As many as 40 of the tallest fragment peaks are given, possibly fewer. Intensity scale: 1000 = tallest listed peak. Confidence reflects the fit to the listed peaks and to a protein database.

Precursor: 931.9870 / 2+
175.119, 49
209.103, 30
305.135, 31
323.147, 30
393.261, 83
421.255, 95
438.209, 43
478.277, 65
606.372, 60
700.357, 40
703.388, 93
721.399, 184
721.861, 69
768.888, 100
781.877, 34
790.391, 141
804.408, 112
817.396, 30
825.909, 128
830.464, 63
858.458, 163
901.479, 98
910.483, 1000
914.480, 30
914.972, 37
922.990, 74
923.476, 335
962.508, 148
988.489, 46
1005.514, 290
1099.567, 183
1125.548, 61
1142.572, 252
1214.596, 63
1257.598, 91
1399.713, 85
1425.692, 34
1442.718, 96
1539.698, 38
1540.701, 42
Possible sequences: {"VIAHGKDHPTAATK[Carbamyl]MSR": 0.85, "anything else": 0.15}
Mods: carbamylation on K14 | Elemental formula: C78H131N27O24S | Precursor error: +0.7 ppm | Bond coverage: 8 of 16 | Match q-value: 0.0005 | Protein match: Pyruvate carboxylase, mitochondrial (PC, P11498) | Order taken from the database: V1-I2, P9-S16
Explained peaks: y1 = 175.119 | internal AH = 209.103 | a4 = 393.261 | b4 = 421.255 | internal HGKD = 438.209 | b5 = 478.277 | b6 = 606.372 | b7-H2O = 703.388 | b7 = 721.399 | y13 2+ = 721.861 | y14-NH3 2+ = 781.877 | y14 2+ = 790.391 | y15-NH3 2+ = 817.396 | y15 2+ = 825.909 | a8 = 830.464 | b8 = 858.458 | p-NH3 2+ = 923.476 | y9-NH3 = 988.489 | y9 = 1005.514 | y10-NH3 = 1125.548 | y10 = 1142.572 | y11 = 1257.598 | y13-NH3 = 1425.692 | y13 = 1442.718

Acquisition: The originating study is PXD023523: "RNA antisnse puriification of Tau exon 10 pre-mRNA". The origin of the sample is Homo sapiens. Sample details: strain: SH-SY5Y; material: cells; genotype: stably expressing Tau minigene; treatment: GAPDH mRNA probe pull-down (control); extract: RNA antisense purification after UV crosslinking. The enzyme used for digestion was trypsin. These are HCD spectra acquired on Q Exactive HF.